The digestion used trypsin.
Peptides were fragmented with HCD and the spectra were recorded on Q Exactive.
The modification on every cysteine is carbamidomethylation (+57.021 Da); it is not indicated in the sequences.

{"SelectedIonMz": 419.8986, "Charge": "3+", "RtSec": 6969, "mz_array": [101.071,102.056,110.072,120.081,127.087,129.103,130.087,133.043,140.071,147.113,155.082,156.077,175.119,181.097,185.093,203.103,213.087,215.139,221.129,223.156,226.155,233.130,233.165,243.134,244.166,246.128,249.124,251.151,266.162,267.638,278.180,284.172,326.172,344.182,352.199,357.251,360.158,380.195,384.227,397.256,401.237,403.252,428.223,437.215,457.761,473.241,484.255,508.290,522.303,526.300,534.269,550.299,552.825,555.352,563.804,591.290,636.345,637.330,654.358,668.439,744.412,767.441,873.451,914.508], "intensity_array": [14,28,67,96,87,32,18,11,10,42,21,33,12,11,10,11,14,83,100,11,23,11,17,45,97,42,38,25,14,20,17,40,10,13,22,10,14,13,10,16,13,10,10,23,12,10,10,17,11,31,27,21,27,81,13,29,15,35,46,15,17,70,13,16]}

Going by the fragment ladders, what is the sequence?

Precursor: m/z 419.8986; charge: 3+; neutral mass: 1256.674 Da.

y series | from C-terminus | start H2O + H+ (19.018):
y1 147.113: +128.095 = K
y2 284.172: +137.059 = H
y3 397.256: +113.084 = L/I
y4 526.300: +129.044 = E
y5 654.358: +128.058 = Q
y6 767.441: +113.083 = L/I
y7 914.508: +147.067 = F
From the last y ion up to MH+: 343.17 = a gap (residues unknown)

b ladder as read from the N-terminus, with a proton (1.007) as the base:
b2 243.134: +242.127 = a gap that fits E + L/I, or K + N (order open)
b3 344.182: +101.048 = T

Partial sequence: <242.127>TFLQELHK. Mass does not tell L from I, so L stands for either.

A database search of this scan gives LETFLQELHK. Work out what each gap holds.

LE accounts for the 242.127 gap (calc. 242.127).
The peptide's calculated mass is 1256.676 Da.

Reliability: 99%
Marked peaks: 147.11 is y1 | 284.17 is y2 | 397.26 is y3 | 526.30 is y4 | 654.36 is y5 | 767.44 is y6 | 384.23 is y6(2+) | 914.51 is y7 | 457.76 is y7(2+) | 243.13 is b2 | 344.18 is b3 | 129.10 is y1-18 | 130.09 is y1-17 | 266.16 is y2-18 | 508.29 is y4-18 | 636.35 is y5-18 | 637.33 is y5-17 | 563.80 is y9-18(2+) | 326.17 is b3-18 | 473.24 is b4-18 | 215.14 is a2 | 380.20 is int ELH | 101.07 is Imm-Q | 102.06 is Imm-E | 110.07 is Imm-H | 120.08 is Imm-F